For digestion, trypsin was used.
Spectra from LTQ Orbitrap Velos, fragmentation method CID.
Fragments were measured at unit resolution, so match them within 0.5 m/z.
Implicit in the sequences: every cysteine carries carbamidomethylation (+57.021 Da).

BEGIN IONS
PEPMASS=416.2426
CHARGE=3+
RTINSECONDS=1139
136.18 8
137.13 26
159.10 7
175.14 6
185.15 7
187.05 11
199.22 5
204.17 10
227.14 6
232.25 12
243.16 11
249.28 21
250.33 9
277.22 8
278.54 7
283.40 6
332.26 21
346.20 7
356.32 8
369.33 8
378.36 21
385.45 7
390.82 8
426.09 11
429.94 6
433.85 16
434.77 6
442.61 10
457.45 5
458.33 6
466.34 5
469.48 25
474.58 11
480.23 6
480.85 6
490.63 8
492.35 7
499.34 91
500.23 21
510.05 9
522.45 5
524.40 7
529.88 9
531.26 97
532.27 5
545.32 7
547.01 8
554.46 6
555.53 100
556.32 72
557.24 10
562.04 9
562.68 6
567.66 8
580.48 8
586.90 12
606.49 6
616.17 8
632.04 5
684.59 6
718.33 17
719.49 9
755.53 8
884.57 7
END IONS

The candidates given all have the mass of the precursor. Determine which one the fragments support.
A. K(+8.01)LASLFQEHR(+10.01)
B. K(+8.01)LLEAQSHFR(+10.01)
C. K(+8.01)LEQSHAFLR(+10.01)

Option: B; peptide: K(+8.01)LLEAQSHFR(+10.01). Matched b and y ions stand at 6 for A, 17 for B and 6 for C.

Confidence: 99%
Ion assignments: 185.15 -> y1 | 332.26 -> y2 | 469.48 -> y3 | 684.59 -> y5 | 755.53 -> y6 | 378.36 -> y6 2+ | 884.57 -> y7 | 442.61 -> y7 2+ | 499.34 -> y8 2+ | 555.53 -> y9 2+ | 492.35 -> b4 | 458.33 -> b8 2+ | 433.85 -> y7-H2O 2+ | 232.25 -> b2-H2O